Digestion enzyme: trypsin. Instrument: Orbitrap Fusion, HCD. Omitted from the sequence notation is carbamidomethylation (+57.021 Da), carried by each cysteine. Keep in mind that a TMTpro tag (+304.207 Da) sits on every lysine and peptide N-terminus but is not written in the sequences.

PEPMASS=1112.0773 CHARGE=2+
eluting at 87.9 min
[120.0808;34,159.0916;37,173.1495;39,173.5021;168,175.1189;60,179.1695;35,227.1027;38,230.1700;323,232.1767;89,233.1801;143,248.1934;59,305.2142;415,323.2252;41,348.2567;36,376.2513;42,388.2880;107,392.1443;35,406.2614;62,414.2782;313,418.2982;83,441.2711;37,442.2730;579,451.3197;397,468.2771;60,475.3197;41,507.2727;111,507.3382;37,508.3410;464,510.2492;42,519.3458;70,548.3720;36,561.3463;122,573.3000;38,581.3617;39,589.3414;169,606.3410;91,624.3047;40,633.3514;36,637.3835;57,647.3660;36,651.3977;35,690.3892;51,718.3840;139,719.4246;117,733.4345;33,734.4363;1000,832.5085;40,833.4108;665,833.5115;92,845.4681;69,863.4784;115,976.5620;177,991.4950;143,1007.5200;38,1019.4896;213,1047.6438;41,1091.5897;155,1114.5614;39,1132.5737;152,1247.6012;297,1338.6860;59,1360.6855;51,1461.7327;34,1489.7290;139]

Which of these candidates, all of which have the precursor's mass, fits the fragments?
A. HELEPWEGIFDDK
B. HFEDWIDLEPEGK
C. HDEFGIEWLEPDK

B - HFEDWIDLEPEGK. Matched b and y ions stand at 2 for A, 17 for B and 5 for C.

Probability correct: 0.99
Ion assignments: {"451.3197": "y1", "508.3410": "y2", "637.3835": "y3", "734.4363": "y4", "863.4784": "y5", "976.5620": "y6", "1091.5897": "y7", "442.2730": "b1", "589.3414": "b2", "718.3840": "b3", "833.4108": "b4", "1019.4896": "b5", "1132.5737": "b6", "1247.6012": "b7", "624.3047": "b7^2", "1360.6855": "b8", "1489.7290": "b9", "845.4681": "y5-18", "1114.5614": "b6-18", "414.2782": "a1", "561.3463": "a2", "690.3892": "a3", "991.4950": "a5", "1461.7327": "a9", "227.1027": "EP internal", "392.1443": "FED internal", "120.0808": "imm F", "159.0916": "imm W", "305.2142": "intact tag"}